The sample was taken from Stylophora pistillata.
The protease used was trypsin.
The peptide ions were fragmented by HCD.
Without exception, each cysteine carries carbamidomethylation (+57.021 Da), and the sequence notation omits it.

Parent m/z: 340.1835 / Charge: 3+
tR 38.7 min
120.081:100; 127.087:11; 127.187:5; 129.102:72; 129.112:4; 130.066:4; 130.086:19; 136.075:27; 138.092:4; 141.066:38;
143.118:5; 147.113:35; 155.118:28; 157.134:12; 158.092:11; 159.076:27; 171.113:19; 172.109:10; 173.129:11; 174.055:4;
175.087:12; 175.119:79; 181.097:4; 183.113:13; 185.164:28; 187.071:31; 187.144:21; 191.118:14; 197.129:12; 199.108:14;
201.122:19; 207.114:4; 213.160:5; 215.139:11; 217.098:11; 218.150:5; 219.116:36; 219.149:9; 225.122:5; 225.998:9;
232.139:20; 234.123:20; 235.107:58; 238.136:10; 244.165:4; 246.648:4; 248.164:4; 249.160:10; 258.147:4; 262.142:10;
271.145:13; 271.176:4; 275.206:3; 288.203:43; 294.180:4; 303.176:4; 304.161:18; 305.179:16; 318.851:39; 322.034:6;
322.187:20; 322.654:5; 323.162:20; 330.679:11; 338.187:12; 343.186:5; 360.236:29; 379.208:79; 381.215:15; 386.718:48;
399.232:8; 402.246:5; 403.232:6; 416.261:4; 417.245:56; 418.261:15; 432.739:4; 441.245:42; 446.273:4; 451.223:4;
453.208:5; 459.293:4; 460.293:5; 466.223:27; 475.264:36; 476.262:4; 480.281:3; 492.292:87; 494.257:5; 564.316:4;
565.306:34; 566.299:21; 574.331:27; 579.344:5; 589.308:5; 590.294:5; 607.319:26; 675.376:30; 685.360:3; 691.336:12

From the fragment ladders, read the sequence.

The 3+ precursor at m/z 340.1835 corresponds to a neutral mass of 1017.529 Da.

From a start of water plus a proton (19.018), the y ions read from the C-terminal end:
y1 175.119: +156.101 = R
y2 232.139: +57.020 = G
y3 360.236: +128.097 = K
y4 475.264: +115.028 = D
y5 574.331: +99.067 = V
y6 675.376: +101.045 = T
Delta (MH+ - last y): 343.16 = an unresolved gap

What the steps support is <343.16>TVDKGR; they leave the rest open.

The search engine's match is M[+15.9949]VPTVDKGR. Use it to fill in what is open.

- M[+15.9949]VP: calculated 343.157, observed 343.16
The peptide's calculated mass is 1017.528 Da.

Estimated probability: 99%
Marked peaks: 129.112: R immonium, 158.092: y1-NH3, 172.109: y3-NH3 2+, 175.119: y1, 183.113: b2-CH4SO, 219.116: a2, 232.139: y2, 238.136: y4 2+, 258.147: y7 3+, 318.851: precursor-CH4SO 3+, 338.187: y6 2+, 360.236: y3, 381.215: b4-CH4SO, 386.718: y7 2+, 475.264: y4, 480.281: b5-CH4SO, 574.331: y5, 675.376: y6